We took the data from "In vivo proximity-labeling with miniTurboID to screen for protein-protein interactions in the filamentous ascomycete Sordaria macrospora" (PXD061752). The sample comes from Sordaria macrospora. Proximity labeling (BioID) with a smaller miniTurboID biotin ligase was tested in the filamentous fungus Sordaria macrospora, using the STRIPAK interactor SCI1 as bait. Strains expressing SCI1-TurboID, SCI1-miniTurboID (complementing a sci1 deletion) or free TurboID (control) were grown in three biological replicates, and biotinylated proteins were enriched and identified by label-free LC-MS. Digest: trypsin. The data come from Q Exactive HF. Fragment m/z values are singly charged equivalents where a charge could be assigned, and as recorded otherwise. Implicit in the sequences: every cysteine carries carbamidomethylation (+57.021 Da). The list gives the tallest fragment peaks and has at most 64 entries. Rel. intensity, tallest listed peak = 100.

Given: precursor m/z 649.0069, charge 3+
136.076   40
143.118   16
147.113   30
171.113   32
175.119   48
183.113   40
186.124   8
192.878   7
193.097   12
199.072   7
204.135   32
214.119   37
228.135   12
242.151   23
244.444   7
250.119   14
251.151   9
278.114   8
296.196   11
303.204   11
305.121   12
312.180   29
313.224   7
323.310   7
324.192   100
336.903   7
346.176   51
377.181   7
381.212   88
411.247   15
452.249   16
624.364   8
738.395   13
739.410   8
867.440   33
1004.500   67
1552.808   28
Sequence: [Gln->pyro-Glu]-QVLGAVNYLHENNVVHR
Certainty: 99%
Modifications: cyclisation to pyroglutamate on the N-terminus
Formula: C86H133N27O25
Calculated mass: 1943.9966 Da
Error: +1.2 ppm
Backbone bonds with an ion: 10 of 16
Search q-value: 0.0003
From protein: calcium/calmodulin-dependent protein kinase (SMACR_04619, A0A8S9A796)
Taxon: Sordaria macrospora
Order taken from the database: Q1-L3, V6-L9, N13-V14
Annotation:
imm(Y): 136.076
internal-LG-CO: 143.118
internal-LG: 171.113
y1+: 175.119
a2+: 183.113
internal-VN-CO: 186.124
b2-H2O+: 193.097
internal-VN: 214.119
internal-GAV: 228.135
internal-LGA: 242.151
internal-NY-CO: 250.119
internal-LH: 251.151
internal-NY: 278.114
a3+: 296.196
y2+: 312.180
b3+: 324.192
internal-VNY: 377.181
b4+: 381.212
y3+: 411.247
b5+: 452.249
y5+: 624.364
y6+: 738.395
y7+: 867.440
y8+: 1004.500